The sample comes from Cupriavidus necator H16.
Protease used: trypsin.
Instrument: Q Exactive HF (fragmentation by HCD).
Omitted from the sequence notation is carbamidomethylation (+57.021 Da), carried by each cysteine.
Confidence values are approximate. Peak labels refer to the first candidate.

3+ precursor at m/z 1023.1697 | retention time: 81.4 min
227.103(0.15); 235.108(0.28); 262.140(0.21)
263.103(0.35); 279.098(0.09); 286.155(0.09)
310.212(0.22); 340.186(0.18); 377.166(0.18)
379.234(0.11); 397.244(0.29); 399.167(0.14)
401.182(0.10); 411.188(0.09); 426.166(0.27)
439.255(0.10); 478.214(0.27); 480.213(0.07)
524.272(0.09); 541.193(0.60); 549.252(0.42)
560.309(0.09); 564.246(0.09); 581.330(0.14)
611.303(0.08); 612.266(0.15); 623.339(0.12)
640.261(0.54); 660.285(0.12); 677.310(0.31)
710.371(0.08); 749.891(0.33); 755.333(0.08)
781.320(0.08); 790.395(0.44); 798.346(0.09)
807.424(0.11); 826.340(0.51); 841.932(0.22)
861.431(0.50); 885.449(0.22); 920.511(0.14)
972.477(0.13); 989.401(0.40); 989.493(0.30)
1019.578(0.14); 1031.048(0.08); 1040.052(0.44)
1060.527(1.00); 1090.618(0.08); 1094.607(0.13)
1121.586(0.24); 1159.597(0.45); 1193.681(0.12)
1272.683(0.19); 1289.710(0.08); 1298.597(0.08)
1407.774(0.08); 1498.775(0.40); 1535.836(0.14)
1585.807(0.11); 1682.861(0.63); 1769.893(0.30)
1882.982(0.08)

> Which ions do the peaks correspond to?
- 262.140: y2 +DK
- 377.166: y3 +D
- 478.214: y4 +T
- 549.252: y5 +A
- 677.310: y6 +Q
- 790.395: y7 +L
- 861.431: y8 +A
- 989.493: y9 +Q
- 1060.527: y10 +A
- 1159.597: y11 +V
- 1272.683: y12 +L
- 1498.775: y14 +PE
- 749.891: y14^2
- 1585.807: y15 +S
- 1682.861: y16 +P
- 841.932: y16^2
- 1769.893: y17 +S
- 885.449: y17^2
- 1882.982: y18 +L
- 1040.052: y20^2 +PV
- 1121.586: y21^2 +Y
- 263.103: b2 +DF
- 426.166: b3 +Y
- 541.193: b4 +D
- 640.261: b5 +V
- 826.340: b6 +W
- 989.401: b7 +Y
- 660.285: y6-17
- 1031.048: y20-18^2
- 235.108: a2
- 612.266: a5
- 798.346: a6
- 227.103: internal PE
- 279.098: internal YD
- 286.155: internal VW
- 310.212: internal PVL
- 340.186: internal PEL
- 397.244: internal PVLS
- 401.182: internal DVW
- 411.188: internal PSPE
- 439.255: internal PELV
- 524.272: internal PSPEL
- 564.246: internal YDVW
- 581.330: internal PVLSPS
- 623.339: internal PSPELV

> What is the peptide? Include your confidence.
DFYDVWYPVLSPSPELVAQALQATDDK - 0.99

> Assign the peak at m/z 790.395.
mz=790.395; ion=y7; description=the last 7 residues (LQATDDK), charge 1+

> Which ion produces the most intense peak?
At m/z 1060.527: y10, corresponding to the last 10 residues (AQALQATDDK), charge 1+.

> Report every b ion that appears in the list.
b2, b3, b4, b5, b6 and b7.

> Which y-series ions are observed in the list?
y2, y3, y4, y5, y6, y7, y8, y9, y10, y11, y12, y14, y15, y16, y17, y18, y20 and y21.